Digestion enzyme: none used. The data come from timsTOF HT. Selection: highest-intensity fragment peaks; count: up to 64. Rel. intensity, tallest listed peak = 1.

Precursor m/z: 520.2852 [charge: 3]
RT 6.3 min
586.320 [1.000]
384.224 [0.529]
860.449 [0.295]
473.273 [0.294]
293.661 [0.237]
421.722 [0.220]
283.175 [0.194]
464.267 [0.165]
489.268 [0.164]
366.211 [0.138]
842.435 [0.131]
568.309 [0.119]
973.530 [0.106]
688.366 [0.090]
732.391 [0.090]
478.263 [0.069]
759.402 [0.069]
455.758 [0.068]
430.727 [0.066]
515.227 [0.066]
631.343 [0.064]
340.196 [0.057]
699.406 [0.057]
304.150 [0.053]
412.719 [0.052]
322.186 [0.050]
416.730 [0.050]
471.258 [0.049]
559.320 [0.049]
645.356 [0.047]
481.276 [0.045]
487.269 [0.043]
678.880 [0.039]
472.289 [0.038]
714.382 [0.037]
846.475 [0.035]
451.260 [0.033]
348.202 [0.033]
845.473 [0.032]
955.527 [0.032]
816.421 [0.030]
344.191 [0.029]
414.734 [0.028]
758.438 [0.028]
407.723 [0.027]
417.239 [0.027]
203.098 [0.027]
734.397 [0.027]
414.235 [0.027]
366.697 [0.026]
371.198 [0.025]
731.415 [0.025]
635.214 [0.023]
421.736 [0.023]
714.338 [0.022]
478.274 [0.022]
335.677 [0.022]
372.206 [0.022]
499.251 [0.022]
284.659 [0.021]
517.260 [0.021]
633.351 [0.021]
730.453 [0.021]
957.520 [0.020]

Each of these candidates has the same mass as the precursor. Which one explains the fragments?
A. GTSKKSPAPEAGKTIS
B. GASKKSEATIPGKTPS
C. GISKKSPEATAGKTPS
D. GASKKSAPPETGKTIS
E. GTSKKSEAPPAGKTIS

B, i.e. GASKKSEATIPGKTPS. b and y ion matches: 0 for A, 15 for B, 6 for C, 4 for D and 0 for E.

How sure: 99%
Identified fragments: 586.320 is y6, 384.224 is PGKT internal, 860.449 is b9, 473.273 is KKSE internal, 293.661 is y6^2+, 421.722 is b9-H2O^2+, 283.175 is PGK internal, 489.268 is y5, 842.435 is b9-H2O, 568.309 is y6-H2O, 973.530 is b10, 688.366 is b7, 478.263 is b10-H2O^2+, 759.402 is b8, 430.727 is b9^2+, 699.406 is y7, 304.150 is y3, 471.258 is y5-H2O, 559.320 is b6, 481.276 is PGKTP internal, 487.269 is b10^2+, 678.880 is b14^2+, 472.289 is b5, 955.527 is b10-H2O, 344.191 is b4, 414.235 is y4-H2O, 371.198 is b8-H2O^2+, 335.677 is b7-H2O^2+, 284.659 is y6-H2O^2+